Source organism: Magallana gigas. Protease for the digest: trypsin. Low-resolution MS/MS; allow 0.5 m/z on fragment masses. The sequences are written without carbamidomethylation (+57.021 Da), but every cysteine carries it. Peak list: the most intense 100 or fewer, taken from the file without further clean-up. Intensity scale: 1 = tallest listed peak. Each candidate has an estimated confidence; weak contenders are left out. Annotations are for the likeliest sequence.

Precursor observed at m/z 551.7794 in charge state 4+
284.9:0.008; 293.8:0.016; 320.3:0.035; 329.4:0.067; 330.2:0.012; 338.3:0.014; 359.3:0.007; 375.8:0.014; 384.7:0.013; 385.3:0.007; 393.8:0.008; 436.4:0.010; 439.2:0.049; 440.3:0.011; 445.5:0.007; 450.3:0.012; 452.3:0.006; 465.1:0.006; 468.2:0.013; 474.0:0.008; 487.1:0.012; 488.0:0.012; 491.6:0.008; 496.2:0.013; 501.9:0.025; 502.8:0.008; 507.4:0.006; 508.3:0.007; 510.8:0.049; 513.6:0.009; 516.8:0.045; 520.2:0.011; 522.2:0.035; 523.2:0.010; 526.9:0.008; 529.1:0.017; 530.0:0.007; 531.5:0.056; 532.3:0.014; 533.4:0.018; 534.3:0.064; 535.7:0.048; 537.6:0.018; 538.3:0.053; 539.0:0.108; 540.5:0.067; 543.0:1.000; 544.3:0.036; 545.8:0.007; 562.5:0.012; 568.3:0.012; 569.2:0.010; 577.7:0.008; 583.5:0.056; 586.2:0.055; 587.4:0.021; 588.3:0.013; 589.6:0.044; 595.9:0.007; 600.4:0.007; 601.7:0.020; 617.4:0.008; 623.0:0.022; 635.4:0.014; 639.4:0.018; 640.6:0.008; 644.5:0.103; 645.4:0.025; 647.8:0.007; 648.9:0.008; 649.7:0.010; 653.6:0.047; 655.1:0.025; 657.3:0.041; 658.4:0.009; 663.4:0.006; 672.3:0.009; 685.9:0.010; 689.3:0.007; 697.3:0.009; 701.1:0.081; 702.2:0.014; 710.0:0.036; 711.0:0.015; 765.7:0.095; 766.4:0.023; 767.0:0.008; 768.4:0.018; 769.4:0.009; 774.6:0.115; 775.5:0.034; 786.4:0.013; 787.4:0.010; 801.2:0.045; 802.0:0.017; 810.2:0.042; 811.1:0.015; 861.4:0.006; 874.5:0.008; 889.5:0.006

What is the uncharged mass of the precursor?
2203.088 Da, from (m/z − 1.00728) × 4.

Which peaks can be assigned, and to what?
774.6 b13^2, 644.5 b11-18^2, 765.7 b13-18^2, 701.1 b12-18^2, 586.2 y4, 439.2 y3, 653.6 b11^2, 810.2 b14^2, 657.3 y5, 710.0 b12^2, 587.4 y4 13C, 440.3 y3 13C, 658.4 y5 13C

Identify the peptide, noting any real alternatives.
EICVSHNRPVLIEAM(ox)TYR
Conf.: very strong, 99%

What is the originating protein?
2-oxoisovalerate dehydrogenase subunit alpha (A0A8W8HNG8), residues 302 to 319; the same sequence is also encoded elsewhere (other genes: 2).

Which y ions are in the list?
y3, y4 and y5.

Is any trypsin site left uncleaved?
Zero missed sites.